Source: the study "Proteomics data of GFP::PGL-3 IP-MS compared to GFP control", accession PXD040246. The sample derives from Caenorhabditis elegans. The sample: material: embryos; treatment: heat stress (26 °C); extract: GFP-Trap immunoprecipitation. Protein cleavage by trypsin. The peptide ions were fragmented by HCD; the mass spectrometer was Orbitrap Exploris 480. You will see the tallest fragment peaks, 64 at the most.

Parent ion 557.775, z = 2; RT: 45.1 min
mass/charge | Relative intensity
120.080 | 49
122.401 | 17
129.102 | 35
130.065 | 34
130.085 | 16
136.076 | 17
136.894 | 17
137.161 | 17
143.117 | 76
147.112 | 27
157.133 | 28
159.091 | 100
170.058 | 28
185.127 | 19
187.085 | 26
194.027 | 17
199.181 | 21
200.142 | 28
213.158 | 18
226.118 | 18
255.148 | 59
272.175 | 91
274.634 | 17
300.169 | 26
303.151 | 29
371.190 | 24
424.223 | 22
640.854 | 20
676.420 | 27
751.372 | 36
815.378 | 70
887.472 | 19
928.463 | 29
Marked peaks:
- y1, 147.112
- y3, 424.223
- y6, 815.378
- y7, 928.463
- b2, 300.169
- y1-H2O, 129.102
- y1-NH3, 130.085
- a2, 272.175
- imm Y, 136.076
- imm W, 159.091
Peptide call: WLIMM[Oxidation]YNK, probability 50%; else WLIM[Oxidation]MYNK, probability 50%
These differ only in where the modification sits.
Measured neutral mass: 1113.535 Da